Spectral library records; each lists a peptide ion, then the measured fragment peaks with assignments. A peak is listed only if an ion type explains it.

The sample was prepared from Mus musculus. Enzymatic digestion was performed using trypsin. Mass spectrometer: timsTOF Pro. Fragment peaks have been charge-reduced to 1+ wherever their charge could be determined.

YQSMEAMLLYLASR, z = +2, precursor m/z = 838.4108
609.330/100 <y5>
835.499/94 <y7>
841.316/66 <b7>
722.416/53 <y6>
1037.570/47 <y9>
379.159/30 <b3>
966.532/29 <y8>
756.884/28 <y13(2+)>
264.135/28 <a2>
1020.540/27 <y9-NH3>
692.263/27 <b6-H2O>
621.221/25 <b5-H2O>
Conf.: 0.99

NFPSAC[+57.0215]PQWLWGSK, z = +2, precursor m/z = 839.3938
1416.667/100 <y12>
1001.513/41 <y8>
262.116/8 <b2>
1232.575/7 <y10>
677.271/7 <b6>
1161.554/6 <y9>
1563.727/5 <y13>
590.326/4 <y5>
776.406/4 <y6>
452.746/4 <y7(2+)>
477.242/4 <y4>
1319.634/4 <y11>
1398.662/4 <y12-H2O>
660.249/3 <b6-NH3>
412.194/3 <PQW internal>
291.166/3 <y3>
Conf.: 0.99